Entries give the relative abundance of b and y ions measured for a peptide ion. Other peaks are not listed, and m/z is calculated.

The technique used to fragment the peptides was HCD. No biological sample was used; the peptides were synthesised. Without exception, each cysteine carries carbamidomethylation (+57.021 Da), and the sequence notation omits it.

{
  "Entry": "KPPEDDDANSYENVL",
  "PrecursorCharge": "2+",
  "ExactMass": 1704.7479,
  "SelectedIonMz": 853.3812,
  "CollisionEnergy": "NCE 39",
  "mass_to_charge": [132.102, 226.155, 231.170, 323.208, 345.213, 399.169, 434.688, 452.250, 491.709, 535.225, 567.277, 682.304, 797.331, 868.368, 982.411, 1069.443, 1232.507, 1361.549, 1475.592],
  "height": [12, 56, 29, 4, 2, 7, 5, 15, 10, 26, 27, 20, 61, 67, 65, 100, 23, 20, 12],
  "label": ["y1", "b2", "y2", "b3", "y3", "b7 2+", "b8 2+", "b4", "b9 2+", "b10 2+", "b5", "b6", "b7", "b8", "b9", "b10", "b11", "b12", "b13"]
}

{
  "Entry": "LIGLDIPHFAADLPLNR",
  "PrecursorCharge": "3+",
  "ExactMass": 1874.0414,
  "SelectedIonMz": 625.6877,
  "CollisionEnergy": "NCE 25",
  "mass_to_charge": [227.175, 284.197, 499.299, 512.308, 577.309, 612.383, 625.836, 682.378, 727.410, 739.891, 796.433, 798.447, 824.944, 869.484, 881.486, 1016.552, 1250.664],
  "height": [17, 4, 4, 1, 1, 5, 19, 5, 1, 9, 3, 2, 100, 3, 7, 2, 4],
  "label": ["b2", "b3", "y4", "b5", "y10 2+", "y5", "y11 2+", "y12 2+", "y6", "y13 2+", "y14 2+", "y7", "y15 2+", "y8", "y16 2+", "y9", "y11"]
}

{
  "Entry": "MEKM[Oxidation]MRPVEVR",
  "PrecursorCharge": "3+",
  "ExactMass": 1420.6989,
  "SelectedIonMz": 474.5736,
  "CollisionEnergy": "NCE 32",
  "mass_to_charge": [175.119, 261.090, 274.187, 300.179, 378.230, 403.230, 412.185, 443.750, 502.298, 517.268, 581.315, 599.351, 645.836],
  "height": [30, 21, 85, 3, 6, 4, 6, 24, 1, 35, 100, 28, 99],
  "label": ["y1", "b2", "y2", "y5 2+", "y6 2+", "y3", "b6 2+", "y7 2+", "y4", "y8 2+", "y9 2+", "y5", "y10 2+"]
}

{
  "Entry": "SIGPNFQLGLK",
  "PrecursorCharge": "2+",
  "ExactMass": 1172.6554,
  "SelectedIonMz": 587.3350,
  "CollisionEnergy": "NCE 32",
  "mass_to_charge": [147.113, 201.123, 258.145, 260.197, 317.218, 410.240, 430.302, 458.766, 487.277, 543.819, 558.361, 705.429, 819.472, 916.525, 973.547],
  "height": [17, 36, 10, 5, 24, 2, 25, 65, 39, 2, 18, 36, 40, 21, 100],
  "label": ["y1", "b2", "b3", "y2", "y3", "y7 2+", "y4", "y8 2+", "y9 2+", "y10 2+", "y5", "y6", "y7", "y8", "y9"]
}